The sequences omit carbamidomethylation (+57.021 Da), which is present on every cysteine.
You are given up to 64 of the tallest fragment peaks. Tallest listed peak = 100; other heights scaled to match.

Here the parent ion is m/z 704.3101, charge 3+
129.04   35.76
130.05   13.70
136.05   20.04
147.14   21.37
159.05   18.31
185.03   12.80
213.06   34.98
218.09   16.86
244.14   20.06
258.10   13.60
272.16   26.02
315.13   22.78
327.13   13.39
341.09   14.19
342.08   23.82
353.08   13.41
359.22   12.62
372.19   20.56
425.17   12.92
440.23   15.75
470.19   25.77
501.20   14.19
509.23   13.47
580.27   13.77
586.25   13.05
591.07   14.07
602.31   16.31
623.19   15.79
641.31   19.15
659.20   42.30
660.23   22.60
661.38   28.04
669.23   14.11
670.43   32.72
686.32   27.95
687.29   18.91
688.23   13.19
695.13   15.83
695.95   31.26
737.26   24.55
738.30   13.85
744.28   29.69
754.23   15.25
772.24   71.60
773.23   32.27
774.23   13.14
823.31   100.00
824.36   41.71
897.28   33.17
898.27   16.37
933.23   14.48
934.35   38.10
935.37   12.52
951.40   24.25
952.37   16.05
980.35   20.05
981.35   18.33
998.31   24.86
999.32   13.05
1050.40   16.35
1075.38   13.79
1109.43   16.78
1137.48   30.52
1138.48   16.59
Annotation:
| m/z | ion |
|---|---|
| 129.04 | y1-H2O |
| 136.05 | immonium Y |
| 147.14 | y1 |
| 218.09 | y2 |
| 372.19 | b3 |
| 501.20 | b4 |
| 509.23 | y4 |
| 602.31 | b5 |
| 623.19 | y5 |
| 659.20 | b6 |
| 660.23 | b6 M+1 |
| 661.38 | y11-H2O(2+) |
| 670.43 | y11(2+) |
| 737.26 | y6 |
| 738.30 | y6 M+1 |
| 744.28 | a7 |
| 754.23 | b7-H2O |
| 772.24 | b7 |
| 773.23 | b7 M+1 |
| 897.28 | y7 |
| 898.27 | y7 M+1 |
| 980.35 | y8-H2O |
| 998.31 | y8 |
| 999.32 | y8 M+1 |
| 1109.43 | y9-H2O |
Ranking:
* YAHETGIPDETCNNYQAK | 99%
Mods: only the fixed ones; Molecular formula: C89H131N25O33S; Monoisotopic mass: 2109.9062 Da; Error: +1.1 ppm; Intensity explained: 42%; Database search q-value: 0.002; Protein: cathepsin X (A0A913X340); Position in protein: 136-153; Precursor neutral mass: 2109.908 Da; Order taken from the database: Y1-H3, P8-E10, Y15-Q16

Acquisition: Biological source: Exaiptasia diaphana. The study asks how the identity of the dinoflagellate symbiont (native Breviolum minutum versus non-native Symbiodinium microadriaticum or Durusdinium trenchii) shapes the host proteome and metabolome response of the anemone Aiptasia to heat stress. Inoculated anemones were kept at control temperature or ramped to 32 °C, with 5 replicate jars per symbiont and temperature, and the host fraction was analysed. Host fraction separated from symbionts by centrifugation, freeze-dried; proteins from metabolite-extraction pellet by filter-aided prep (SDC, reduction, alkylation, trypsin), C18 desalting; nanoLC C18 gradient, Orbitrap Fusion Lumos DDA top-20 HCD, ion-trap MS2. Protease: trypsin. Setup: Orbitrap Fusion Lumos, HCD. Low-resolution MS/MS; allow 0.5 m/z on fragment masses.